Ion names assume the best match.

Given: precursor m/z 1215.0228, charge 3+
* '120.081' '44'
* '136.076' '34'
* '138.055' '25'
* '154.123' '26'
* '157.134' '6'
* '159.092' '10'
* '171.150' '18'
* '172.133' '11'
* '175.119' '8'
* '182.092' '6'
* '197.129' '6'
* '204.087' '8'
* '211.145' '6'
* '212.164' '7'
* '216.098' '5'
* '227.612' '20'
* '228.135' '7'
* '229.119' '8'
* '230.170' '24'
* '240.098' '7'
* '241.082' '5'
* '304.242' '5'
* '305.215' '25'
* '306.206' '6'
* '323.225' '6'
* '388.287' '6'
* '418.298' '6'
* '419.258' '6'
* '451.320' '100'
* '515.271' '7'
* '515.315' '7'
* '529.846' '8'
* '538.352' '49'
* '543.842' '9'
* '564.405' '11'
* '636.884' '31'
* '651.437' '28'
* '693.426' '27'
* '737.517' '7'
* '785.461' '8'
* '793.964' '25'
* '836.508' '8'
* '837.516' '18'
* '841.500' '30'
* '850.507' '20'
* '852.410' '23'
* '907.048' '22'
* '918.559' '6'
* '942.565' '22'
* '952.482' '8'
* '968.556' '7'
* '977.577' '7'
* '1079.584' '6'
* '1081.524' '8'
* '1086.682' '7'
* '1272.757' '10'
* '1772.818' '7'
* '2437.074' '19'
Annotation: 451.320 y1; 538.352 y2; 120.081 imm. F; 136.076 imm. Y; 636.884 b5²⁺; 841.500 b10-H2O²⁺; 651.437 y3; 693.426 b6²⁺; 305.215 cleaved tag; 793.964 b9²⁺; 907.048 b11²⁺; 942.565 b12²⁺; 850.507 b10²⁺; 837.516 y4; 159.092 imm. W; 1272.757 b5; 543.842 b4²⁺; 968.556 y5; 228.135 internal IGG; 977.577 b13-NH3²⁺; 737.517 b1; 1086.682 b4; 1079.584 y6-NH3; 419.258 y4²⁺
Possible identities: {"[TMTpro]-K[TMTpro]YSVWIGGSILASLSTFQQMWISK[TMTpro]": 0.99}
Cleavages seen: 13 of 23
Measured neutral mass: 3642.047 Da

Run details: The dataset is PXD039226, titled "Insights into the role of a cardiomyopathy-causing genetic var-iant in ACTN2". The sample under study is from Mus musculus. Experimental condition: strain: C57BL/6J; material: embryonic heart ventricle; time: embryonic day 15.5; multiplexed genotypes: wild type and homozygous Actn2 p.Met228Thr (6 each). Protease: trypsin. Mass spectrometer: Q Exactive HF.